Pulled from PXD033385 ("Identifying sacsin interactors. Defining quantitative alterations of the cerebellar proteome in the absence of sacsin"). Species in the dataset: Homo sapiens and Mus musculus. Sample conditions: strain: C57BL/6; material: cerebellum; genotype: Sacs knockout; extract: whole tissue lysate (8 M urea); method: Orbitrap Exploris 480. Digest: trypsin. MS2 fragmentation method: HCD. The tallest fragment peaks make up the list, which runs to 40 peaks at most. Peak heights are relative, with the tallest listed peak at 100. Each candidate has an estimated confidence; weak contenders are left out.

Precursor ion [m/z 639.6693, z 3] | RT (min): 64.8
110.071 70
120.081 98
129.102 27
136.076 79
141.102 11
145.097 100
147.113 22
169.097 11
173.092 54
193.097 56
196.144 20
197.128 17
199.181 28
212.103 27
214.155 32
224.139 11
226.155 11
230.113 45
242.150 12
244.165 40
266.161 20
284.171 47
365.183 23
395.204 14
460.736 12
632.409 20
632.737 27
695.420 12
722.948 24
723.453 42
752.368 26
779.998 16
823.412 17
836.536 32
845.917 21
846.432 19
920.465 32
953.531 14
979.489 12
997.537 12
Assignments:
120.081 → immonium F
199.181 → a2
460.736 → y8^2
752.368 → y6
823.412 → y7
845.917 → y15^2
920.465 → y8
997.537 → b9
Peptide: ILPRGPDFTPAFADFPR, 0.90
Modified residues: none
Intensity explained: 20%
From protein: Eukaryotic translation initiation factor 4 gamma 3 (Eif4g3, Q80XI3)
Location: 665-681
Taxon: Mus musculus
Observed mass: 1915.986 Da